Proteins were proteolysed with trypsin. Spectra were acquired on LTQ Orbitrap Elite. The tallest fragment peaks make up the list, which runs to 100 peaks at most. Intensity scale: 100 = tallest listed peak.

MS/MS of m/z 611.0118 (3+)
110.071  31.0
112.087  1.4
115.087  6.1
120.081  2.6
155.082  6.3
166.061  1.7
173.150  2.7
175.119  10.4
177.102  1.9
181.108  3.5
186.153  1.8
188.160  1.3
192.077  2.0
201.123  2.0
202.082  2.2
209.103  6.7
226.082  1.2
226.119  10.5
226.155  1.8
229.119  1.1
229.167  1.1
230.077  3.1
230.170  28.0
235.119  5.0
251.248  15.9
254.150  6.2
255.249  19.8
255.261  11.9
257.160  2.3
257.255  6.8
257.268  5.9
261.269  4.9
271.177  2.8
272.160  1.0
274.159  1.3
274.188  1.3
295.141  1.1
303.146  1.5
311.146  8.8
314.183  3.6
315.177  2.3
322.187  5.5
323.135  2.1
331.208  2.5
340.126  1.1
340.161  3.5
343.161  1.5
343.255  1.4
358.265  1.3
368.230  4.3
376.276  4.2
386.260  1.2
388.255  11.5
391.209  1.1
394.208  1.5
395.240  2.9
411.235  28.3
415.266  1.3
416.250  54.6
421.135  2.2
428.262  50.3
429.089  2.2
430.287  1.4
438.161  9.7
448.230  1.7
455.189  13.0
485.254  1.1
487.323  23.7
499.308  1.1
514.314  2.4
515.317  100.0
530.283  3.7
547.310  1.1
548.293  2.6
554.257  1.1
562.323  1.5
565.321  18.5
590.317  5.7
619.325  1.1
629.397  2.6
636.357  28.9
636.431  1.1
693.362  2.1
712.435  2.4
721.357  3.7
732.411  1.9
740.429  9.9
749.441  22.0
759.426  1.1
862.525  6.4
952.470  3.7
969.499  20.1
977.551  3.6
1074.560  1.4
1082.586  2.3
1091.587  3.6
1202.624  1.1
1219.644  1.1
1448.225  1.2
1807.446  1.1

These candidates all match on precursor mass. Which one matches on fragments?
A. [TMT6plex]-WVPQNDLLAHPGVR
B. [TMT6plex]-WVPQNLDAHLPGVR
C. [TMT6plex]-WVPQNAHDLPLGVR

A: [TMT6plex]-WVPQNDLLAHPGVR.

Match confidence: very strong
Assigned peaks:
110.07,immonium H
112.09,immonium R-NH3
155.08,internal PG
175.12,y1
181.11,internal AH-CO
201.12,internal DL-CO
202.08,internal ND-CO
209.10,internal AH
226.12,internal PQ
229.12,internal DL
230.08,internal ND
230.17,whole tag
235.12,internal HP
254.15,internal PGV
257.16,y2-NH3
274.19,y2
314.18,y3-NH3
322.19,internal LAH
331.21,y3
340.16,internal PQN
343.16,internal NDL
388.26,a1
391.21,internal HPGV
411.24,y4-NH3
416.25,b1
428.26,y4
455.19,internal PQND
487.32,a2
515.32,b2
548.29,y5-NH3
565.32,y5
619.33,y6-NH3
636.36,y6
712.44,a4
732.41,y7-NH3
740.43,b4
749.44,y7
862.53,y8
952.47,b6-NH3
969.50,b6
977.55,y9
1074.56,y10-NH3
1082.59,b7
1091.59,y10
1202.62,y11-NH3
1219.64,y11